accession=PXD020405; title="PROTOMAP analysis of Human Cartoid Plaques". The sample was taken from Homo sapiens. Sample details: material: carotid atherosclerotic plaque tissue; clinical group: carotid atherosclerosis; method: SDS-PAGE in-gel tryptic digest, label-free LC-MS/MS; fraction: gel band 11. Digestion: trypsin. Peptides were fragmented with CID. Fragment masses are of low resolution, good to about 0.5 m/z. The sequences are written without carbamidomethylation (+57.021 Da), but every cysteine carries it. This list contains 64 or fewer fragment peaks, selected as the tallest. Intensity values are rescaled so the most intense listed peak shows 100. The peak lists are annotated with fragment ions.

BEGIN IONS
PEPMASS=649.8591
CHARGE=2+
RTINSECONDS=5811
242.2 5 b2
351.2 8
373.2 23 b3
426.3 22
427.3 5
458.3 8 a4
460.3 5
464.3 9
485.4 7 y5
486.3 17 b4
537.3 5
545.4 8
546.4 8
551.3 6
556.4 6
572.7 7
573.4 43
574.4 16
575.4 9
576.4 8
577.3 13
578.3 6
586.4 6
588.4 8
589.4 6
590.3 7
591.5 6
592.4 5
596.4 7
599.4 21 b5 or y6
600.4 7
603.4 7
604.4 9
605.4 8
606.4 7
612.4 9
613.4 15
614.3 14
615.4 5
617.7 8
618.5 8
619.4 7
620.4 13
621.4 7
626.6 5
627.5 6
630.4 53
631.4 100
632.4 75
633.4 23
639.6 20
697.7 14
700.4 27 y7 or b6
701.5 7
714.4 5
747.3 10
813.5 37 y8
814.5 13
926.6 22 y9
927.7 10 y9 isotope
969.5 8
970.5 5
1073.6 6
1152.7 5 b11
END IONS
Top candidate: (+27.99)-NVMILTNPVAAK
Chance of being right: 0.40
Next best: none of these, probability 0.60
Measured neutral mass: 1297.704 Da